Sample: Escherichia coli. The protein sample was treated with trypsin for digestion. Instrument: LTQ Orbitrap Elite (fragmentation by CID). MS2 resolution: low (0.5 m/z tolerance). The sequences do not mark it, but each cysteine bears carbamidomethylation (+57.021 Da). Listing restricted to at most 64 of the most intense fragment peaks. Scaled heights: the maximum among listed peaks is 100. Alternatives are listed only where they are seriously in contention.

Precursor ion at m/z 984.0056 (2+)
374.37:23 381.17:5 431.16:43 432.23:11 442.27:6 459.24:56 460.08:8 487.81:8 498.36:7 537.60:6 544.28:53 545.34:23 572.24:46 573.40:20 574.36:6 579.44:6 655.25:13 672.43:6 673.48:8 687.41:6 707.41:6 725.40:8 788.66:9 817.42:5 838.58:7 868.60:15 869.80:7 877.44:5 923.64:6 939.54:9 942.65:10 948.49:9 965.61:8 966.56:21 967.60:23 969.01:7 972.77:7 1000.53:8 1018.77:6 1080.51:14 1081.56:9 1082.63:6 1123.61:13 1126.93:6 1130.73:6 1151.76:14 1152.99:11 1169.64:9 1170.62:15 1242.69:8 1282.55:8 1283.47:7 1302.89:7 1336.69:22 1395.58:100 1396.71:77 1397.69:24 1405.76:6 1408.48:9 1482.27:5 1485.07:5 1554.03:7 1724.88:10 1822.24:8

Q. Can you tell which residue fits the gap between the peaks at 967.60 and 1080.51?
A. Gap of 112.91 observed, consistent with residue mass 113.08 for leucine or isoleucine (L/I).

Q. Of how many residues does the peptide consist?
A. 17 residues.

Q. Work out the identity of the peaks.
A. 725.40 = y6; 838.58 = y7; 967.60 = y8; 1080.51 = y9; 1151.76 = y10; 1395.58 = y12; 459.24 = b4; 572.24 = b5; 1000.53 = b9; 1242.69 = b11; 1405.76 = b12; 707.41 = y6-H2O; 442.27 = b4-NH3; 431.16 = a4; 544.28 = a5 or y5-H2O; 460.08 = b4 isotope; 573.40 = b5 isotope; 1081.56 = y9 isotope; 1396.71 = y12 isotope

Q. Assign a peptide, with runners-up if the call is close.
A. [-17.0265]-QPLHIPFAIELYDNEGK
Conf.: 99%
Close rivals: none